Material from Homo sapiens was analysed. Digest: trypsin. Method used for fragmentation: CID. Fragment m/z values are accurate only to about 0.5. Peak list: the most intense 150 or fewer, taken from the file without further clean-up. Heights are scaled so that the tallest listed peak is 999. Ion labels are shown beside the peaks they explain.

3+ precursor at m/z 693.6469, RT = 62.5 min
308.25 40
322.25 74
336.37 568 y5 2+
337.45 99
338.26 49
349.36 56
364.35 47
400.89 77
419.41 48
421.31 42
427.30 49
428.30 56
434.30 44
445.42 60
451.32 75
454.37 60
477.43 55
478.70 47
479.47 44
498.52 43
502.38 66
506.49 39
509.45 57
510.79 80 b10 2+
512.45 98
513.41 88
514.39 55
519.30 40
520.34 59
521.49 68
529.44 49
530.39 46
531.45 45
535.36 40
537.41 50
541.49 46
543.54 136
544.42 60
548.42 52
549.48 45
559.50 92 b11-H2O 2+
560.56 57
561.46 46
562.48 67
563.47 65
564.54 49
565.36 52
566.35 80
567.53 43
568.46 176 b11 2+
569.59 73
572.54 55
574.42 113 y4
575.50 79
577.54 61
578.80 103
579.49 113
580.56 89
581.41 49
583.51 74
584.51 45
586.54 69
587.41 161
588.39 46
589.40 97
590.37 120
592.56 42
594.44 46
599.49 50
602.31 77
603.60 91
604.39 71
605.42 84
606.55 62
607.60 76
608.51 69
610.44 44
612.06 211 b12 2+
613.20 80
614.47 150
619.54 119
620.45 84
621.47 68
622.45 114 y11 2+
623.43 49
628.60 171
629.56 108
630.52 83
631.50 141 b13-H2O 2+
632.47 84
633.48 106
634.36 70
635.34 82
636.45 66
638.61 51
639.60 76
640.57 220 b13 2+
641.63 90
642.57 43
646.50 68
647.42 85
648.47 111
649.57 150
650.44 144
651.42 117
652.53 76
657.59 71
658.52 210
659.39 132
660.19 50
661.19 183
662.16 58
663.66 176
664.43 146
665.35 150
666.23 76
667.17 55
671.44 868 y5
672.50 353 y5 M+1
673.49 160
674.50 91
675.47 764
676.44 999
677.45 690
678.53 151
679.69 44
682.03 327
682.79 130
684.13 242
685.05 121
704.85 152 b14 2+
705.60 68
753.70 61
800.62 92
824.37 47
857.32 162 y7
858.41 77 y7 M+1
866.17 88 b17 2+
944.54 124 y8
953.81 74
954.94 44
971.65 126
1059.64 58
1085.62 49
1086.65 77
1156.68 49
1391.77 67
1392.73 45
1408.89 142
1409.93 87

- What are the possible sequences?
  {"QQHEGAQGALDSGEPPQC(cam)R(me)": "very likely"}

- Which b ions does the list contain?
  b10, b11, b12, b13, b14 and b17.